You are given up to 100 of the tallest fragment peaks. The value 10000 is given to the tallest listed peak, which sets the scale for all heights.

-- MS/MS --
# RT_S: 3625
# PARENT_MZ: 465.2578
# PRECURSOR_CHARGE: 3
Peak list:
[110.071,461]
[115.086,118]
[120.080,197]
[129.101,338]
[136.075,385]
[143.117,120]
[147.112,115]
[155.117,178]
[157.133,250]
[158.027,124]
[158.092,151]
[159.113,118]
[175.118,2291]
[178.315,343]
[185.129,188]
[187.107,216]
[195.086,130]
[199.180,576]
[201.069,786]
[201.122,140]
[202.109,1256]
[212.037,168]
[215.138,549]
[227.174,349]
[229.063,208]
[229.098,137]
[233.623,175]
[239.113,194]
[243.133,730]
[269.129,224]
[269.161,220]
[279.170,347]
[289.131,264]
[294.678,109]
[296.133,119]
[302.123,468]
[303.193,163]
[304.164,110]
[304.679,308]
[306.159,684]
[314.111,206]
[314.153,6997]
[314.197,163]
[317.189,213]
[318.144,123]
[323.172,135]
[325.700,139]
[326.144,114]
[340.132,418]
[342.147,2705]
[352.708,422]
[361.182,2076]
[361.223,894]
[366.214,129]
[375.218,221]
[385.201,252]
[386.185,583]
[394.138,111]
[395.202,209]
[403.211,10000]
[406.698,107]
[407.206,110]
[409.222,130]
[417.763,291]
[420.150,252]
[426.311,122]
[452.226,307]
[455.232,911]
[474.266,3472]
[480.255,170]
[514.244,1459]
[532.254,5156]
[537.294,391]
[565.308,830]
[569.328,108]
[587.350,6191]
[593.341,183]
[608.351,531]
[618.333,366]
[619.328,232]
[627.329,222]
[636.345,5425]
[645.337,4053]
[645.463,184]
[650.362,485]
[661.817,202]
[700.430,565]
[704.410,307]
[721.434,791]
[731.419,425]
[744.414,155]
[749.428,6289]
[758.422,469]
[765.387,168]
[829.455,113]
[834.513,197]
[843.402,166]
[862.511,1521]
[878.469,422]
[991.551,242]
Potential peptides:
* GVTHGLALLEPMR	confident
Modifications: none
Elemental formula: C61H104N18O17S
Calculated mass: 1392.7548 Da
Mass error: -2.3 ppm
Cleavages seen: 9 of 12
Assigned peaks:
110.07: immonium H
129.10: a2
157.13: LA-CO internal
158.09: y1-NH3
175.12: y1
185.13: LA internal
195.09: HG internal
199.18: LL-CO internal
201.12: VT internal
202.11: y3²⁺
215.14: LE-CO internal
227.17: LL internal
229.10: PM internal
239.11: TH internal
243.13: LE internal
289.13: y2-NH3
296.13: THG internal
306.16: y2
323.17: y5²⁺
366.21: b8-H2O²⁺
375.22: b8²⁺
385.20: y3-H2O
386.19: y3-NH3
395.20: b4
403.21: y3
452.23: b5
514.24: y4-H2O
532.25: y4
565.31: b6
608.35: a7
618.33: b7-H2O
627.33: y5-H2O
636.35: b7
645.34: y5
721.43: a8
731.42: b8-H2O
749.43: b8
758.42: y6
829.46: y7
834.51: a9
862.51: b9
991.55: b10

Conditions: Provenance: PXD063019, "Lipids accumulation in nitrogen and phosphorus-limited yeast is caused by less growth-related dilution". The study covers Yarrowia lipolytica and Rhodotorula toruloides. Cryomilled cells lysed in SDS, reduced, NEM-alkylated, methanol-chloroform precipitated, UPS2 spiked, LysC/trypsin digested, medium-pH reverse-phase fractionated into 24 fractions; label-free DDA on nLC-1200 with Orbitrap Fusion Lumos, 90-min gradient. Conditions of this sample: strain: IFO0880; material: cells; method: label-free data-dependent acquisition, Orbitrap Fusion Lumos. Proteins were subjected to digestion with trypsin. The method of fragmentation was HCD.